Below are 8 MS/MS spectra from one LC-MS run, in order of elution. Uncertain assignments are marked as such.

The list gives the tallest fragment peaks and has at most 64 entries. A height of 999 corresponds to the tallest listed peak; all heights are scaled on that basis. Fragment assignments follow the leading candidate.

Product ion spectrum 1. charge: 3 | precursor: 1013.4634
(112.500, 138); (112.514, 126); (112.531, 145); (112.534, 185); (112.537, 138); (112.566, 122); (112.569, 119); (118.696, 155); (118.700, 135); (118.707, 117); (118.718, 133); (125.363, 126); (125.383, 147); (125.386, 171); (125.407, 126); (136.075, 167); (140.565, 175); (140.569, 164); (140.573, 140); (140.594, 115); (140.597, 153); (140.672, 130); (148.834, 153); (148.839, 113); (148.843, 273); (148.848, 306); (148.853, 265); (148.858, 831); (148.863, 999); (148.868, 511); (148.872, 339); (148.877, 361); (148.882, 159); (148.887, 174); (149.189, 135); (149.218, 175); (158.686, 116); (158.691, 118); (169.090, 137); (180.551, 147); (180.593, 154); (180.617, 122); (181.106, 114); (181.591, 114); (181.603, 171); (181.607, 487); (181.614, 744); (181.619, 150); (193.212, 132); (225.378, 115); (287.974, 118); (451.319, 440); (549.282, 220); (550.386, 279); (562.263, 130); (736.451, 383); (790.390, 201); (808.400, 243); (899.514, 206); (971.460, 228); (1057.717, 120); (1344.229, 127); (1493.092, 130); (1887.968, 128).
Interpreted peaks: 136.075 -> Imm-Y; 451.319 -> y1+; 549.282 -> b2+; 550.386 -> y2+; 736.451 -> y4+; 790.390 -> b5-H2O+; 808.400 -> b5+; 899.514 -> y5+; 971.460 -> b6+
Assignment: [TMTpro]-EDTGTYTC[Carbamidomethyl]M[Oxidation]VSEEGGNSYGEVK[TMTpro] with an M+1 precursor, probability 0.70; alternatively [TMTpro]-EDTGTYTC[Carbamidomethyl]M[Oxidation]VSEEGGN[Deamidated]SYGEVK[TMTpro], probability 0.20
Deamidation and a 13C precursor both add about 1 Da.

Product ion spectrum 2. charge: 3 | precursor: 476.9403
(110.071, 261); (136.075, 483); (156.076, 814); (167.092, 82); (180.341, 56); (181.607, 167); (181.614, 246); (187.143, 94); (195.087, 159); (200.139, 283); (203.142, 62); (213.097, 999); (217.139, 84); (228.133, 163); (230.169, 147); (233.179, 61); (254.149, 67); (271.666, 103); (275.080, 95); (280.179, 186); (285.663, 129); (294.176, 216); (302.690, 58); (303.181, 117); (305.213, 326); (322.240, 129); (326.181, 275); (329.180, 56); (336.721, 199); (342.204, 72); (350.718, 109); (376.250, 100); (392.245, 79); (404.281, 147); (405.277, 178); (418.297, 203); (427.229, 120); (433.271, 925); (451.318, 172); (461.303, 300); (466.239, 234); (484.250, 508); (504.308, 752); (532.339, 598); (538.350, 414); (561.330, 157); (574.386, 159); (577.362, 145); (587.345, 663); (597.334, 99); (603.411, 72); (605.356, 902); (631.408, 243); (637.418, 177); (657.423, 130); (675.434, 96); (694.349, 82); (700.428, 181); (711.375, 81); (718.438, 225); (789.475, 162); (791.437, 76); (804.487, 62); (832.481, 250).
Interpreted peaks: 110.071 -> Imm-H; 156.076 -> y1+; 195.087 -> y2-H2O+; 200.139 -> internal IN-CO; 213.097 -> y2+; 228.133 -> internal IN; 305.213 -> whole tag; 326.181 -> y3+; 329.180 -> internal TIN; 405.277 -> a1+; 427.229 -> y4+; 433.271 -> b1+; 466.239 -> y5-H2O+; 484.250 -> y5+; 504.308 -> b2+; 577.362 -> a3+; 587.345 -> b3-H2O+; 597.334 -> y6+; 605.356 -> b3+; 694.349 -> y7-NH3+; 700.428 -> b4-H2O+; 711.375 -> y7+; 718.438 -> b4+; 804.487 -> a5+; 832.481 -> b5+
Assignment: [TMTpro]-QATINIGTIGH, probability 0.99
PTMs: a TMTpro tag on the N-terminus
Matched intensity: 58%
Specificity: one end was not made by the enzyme
Residues the ladder does not order: none

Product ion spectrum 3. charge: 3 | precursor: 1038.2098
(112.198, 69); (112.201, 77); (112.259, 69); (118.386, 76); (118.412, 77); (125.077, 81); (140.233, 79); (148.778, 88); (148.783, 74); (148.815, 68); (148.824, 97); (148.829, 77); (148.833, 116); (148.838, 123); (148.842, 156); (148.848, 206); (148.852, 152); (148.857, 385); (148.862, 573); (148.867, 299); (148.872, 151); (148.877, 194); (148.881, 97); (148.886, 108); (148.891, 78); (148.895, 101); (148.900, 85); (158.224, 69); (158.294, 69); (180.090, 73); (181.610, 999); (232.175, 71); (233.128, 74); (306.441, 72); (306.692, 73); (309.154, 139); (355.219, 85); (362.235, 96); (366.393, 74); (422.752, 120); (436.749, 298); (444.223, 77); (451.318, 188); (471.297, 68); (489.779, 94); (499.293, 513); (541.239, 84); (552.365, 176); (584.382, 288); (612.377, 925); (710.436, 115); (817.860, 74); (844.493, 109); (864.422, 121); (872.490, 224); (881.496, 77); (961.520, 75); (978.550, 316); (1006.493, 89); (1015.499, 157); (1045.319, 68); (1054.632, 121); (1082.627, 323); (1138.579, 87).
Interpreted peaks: 306.692 -> b3++; 309.154 -> internal PPN; 355.219 -> b4++; 362.235 -> b1+; 436.749 -> b5++; 451.318 -> y1+; 471.297 -> a2+; 489.779 -> y7++; 499.293 -> b2+; 552.365 -> y2+; 584.382 -> a3+; 612.377 -> b3+; 710.436 -> y4+; 844.493 -> a5+; 872.490 -> b5+; 881.496 -> y6+; 961.520 -> y7-NH3+; 978.550 -> y7+; 1006.493 -> y16-H2O++; 1015.499 -> y16++; 1054.632 -> a7+; 1082.627 -> b7+; 1138.579 -> y8+
Assignment: [TMTpro]-GHIPYPLPPNYSYGLC[Carbamidomethyl]PGNGTTK[TMTpro] with an M+1 precursor, probability 0.99
PTMs: a TMTpro tag on the N-terminus, carbamidomethylation on C16 and a TMTpro tag on K23
Matched intensity: 44%
Residues the ladder does not order: P6-L7, P8-L15, G18-N19, G20-T21

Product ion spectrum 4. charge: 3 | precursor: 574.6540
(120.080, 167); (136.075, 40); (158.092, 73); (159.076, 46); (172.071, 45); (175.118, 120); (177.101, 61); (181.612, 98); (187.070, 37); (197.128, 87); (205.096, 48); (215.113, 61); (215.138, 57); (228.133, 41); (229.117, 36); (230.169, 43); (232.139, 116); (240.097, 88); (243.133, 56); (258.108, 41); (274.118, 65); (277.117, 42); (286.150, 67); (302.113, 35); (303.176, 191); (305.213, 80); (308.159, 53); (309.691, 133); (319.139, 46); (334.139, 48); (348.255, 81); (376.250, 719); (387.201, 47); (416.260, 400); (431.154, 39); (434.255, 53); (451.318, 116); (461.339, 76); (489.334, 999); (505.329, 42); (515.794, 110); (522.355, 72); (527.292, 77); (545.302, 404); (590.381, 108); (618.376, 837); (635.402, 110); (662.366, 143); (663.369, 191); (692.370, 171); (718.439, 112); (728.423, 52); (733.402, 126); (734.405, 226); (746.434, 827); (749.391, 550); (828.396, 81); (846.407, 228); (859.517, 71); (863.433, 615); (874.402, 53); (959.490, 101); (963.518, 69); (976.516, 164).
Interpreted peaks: 120.080 -> Imm-F; 158.092 -> y1-NH3+; 172.071 -> internal NG; 175.118 -> y1+; 177.101 -> internal GF-CO; 205.096 -> internal GF; 215.113 -> y2-NH3+; 215.138 -> internal LE-CO; 228.133 -> internal LN; 232.139 -> y2+; 240.097 -> internal EQ-H2O; 243.133 -> internal LE; 258.108 -> internal EQ; 277.117 -> internal FE; 286.150 -> y3-NH3+; 303.176 -> y3+; 305.213 -> whole tag; 319.139 -> internal NGF; 334.139 -> internal GFE; 348.255 -> a1+; 376.250 -> b1+; 416.260 -> y4+; 461.339 -> a2+; 489.334 -> b2+; 527.292 -> y5-H2O+; 545.302 -> y5+; 590.381 -> a3+; 618.376 -> b3+; 692.370 -> y6+; 718.439 -> a4+; 728.423 -> b4-H2O+; 746.434 -> b4+; 749.391 -> y7+; 846.407 -> y8-NH3+; 859.517 -> b5+; 863.433 -> y8+; 959.490 -> y9-NH3+; 976.516 -> y9+
Assignment: [TMTpro]-ALEQLNGFELAGR, probability 0.99
PTMs: a TMTpro tag on the N-terminus
Matched intensity: 79%
Residues the ladder does not order: none

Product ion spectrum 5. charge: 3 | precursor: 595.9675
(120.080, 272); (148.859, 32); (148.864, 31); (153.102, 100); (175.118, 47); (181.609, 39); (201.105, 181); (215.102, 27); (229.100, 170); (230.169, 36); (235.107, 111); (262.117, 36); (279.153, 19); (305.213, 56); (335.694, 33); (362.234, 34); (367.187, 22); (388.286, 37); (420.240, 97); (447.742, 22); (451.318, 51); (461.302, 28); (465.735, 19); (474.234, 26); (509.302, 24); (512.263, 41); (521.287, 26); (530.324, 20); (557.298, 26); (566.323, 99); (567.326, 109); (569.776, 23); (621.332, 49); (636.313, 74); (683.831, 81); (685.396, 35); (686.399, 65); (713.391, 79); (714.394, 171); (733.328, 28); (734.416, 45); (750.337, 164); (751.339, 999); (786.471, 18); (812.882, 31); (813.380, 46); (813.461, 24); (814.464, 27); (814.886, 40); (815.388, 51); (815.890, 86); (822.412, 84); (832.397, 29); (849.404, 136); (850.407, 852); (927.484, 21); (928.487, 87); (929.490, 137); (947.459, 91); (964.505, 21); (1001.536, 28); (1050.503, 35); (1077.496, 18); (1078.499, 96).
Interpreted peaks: -
Assignment: unidentified

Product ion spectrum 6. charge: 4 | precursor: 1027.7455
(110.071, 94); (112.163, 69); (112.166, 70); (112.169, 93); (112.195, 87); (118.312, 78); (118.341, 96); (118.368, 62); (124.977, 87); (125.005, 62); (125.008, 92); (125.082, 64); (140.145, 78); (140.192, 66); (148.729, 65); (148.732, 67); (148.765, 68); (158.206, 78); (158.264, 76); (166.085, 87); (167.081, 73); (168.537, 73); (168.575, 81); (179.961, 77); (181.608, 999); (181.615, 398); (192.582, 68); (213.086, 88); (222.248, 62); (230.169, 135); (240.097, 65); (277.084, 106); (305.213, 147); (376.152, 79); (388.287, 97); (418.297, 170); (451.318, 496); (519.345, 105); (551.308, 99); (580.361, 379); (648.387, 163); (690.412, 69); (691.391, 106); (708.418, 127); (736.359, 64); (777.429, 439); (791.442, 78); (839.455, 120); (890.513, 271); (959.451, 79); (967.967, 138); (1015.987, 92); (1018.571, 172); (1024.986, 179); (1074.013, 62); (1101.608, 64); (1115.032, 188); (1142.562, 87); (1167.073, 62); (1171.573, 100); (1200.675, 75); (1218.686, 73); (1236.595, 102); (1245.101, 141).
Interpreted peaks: 110.071 -> Imm-H; 277.084 -> internal M[Oxidation]E; 305.213 -> whole tag; 376.152 -> internal EVM[Oxidation]; 418.297 -> b1+; 451.318 -> y1+; 519.345 -> b2+; 580.361 -> y2+; 648.387 -> b3+; 690.412 -> y3-H2O+; 691.391 -> y3-NH3+; 708.418 -> y3+; 777.429 -> b4+; 839.455 -> y4+; 890.513 -> b5+; 959.451 -> b14-NH3++; 967.967 -> b14++; 1015.987 -> b15-H2O++; 1018.571 -> b6+; 1024.986 -> b15++; 1101.608 -> b7-H2O+; 1115.032 -> b17-H2O++; 1142.562 -> y7+; 1171.573 -> b18-H2O++; 1200.675 -> b8-H2O+; 1218.686 -> b8+; 1236.595 -> b19-NH3++; 1245.101 -> b19++
Assignment: [TMTpro]-LTEELQTVEN[Deamidated]GYHDNPTLEVM[Oxidation]ETSSEMQEK[TMTpro] with an M+1 precursor, probability 0.90
PTMs: a TMTpro tag on the N-terminus, deamidation on N10, oxidation on M21 and a TMTpro tag on K30
Matched intensity: 52%
Residues the ladder does not order: T7-V8, E9-D14, P16-E19, V20-T23, S24-E26

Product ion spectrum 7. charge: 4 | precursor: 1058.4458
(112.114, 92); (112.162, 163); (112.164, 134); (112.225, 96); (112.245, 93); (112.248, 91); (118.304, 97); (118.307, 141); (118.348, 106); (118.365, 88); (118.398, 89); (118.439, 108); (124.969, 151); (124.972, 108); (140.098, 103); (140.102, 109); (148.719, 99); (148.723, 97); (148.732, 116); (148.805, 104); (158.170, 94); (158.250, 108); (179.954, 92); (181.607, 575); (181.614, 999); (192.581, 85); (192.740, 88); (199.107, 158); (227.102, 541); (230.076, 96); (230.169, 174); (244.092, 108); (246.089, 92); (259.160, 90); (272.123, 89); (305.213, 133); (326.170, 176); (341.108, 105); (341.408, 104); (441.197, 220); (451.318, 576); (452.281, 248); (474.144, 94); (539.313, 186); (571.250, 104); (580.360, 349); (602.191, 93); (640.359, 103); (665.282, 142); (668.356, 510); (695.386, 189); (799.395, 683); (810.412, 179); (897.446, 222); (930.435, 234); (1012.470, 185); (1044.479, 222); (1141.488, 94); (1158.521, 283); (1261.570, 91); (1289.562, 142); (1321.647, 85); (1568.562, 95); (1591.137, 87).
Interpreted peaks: 230.076 -> internal GGD; 244.092 -> internal DGA; 246.089 -> internal MGG; 272.123 -> internal VDG; 305.213 -> whole tag; 326.170 -> internal DLP; 441.197 -> internal PEVD; 451.318 -> y1+; 452.281 -> b1+; 539.313 -> b2+; 580.360 -> y2+; 640.359 -> a3+; 668.356 -> b3+; 695.386 -> y3+; 799.395 -> b4+; 810.412 -> y4+; 897.446 -> y5+; 930.435 -> b5+; 1012.470 -> y6+; 1044.479 -> b6+; 1141.488 -> b7-NH3+; 1158.521 -> b7+; 1261.570 -> a8+; 1289.562 -> b8+
Assignment: [TMTpro]-FSEMMNNMGGDEDVDLPEVDGADDDSQDSDDEK[TMTpro] with an M+1 precursor, probability 0.90
PTMs: a TMTpro tag on the N-terminus and a TMTpro tag on K33
Matched intensity: 47%
Residues the ladder does not order: G9-Q27

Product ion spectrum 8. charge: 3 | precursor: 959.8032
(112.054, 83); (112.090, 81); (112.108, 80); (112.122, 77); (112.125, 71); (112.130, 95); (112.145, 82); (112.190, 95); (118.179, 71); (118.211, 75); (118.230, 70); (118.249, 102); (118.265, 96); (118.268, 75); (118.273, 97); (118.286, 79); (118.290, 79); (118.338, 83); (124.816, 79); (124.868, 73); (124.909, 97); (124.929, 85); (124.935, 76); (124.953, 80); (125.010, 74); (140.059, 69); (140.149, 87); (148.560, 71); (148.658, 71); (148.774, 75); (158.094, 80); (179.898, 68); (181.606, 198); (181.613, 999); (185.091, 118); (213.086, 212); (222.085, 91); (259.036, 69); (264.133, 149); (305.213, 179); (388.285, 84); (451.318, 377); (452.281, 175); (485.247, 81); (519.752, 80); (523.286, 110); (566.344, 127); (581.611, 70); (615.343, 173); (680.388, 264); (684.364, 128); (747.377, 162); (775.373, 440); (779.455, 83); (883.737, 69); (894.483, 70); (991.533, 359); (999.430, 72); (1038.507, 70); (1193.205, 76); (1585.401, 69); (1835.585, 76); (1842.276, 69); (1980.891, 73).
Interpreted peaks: 305.213 -> whole tag; 451.318 -> y1+; 452.281 -> b1+; 523.286 -> internal PPSLQ; 566.344 -> y2+; 615.343 -> b2+; 680.388 -> y3+; 747.377 -> a3+; 775.373 -> b3+; 779.455 -> y4+; 894.483 -> y5+; 991.533 -> y6+; 1038.507 -> b6-H2O+
Assignment: [TMTpro]-FYC[Carbamidomethyl]PPSLQMDDNLPDVNDK[TMTpro] with an M+1 precursor, probability 0.60; alternatively [TMTpro]-FYC[Carbamidomethyl]PPSLQMDDN[Deamidated]LPDVNDK[TMTpro], probability 0.30; alternatively [TMTpro]-FYC[Carbamidomethyl]PPSLQ[Deamidated]MDDNLPDVNDK[TMTpro], probability 0.10
Deamidation and a 13C precursor both add about 1 Da.

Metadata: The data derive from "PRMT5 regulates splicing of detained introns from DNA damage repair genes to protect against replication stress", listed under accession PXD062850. The biological material was derived from Homo sapiens. Sample details: material: Merkel cell carcinoma cells. The protease used was trypsin. Which instrument and fragmentation? Orbitrap Eclipse and HCD.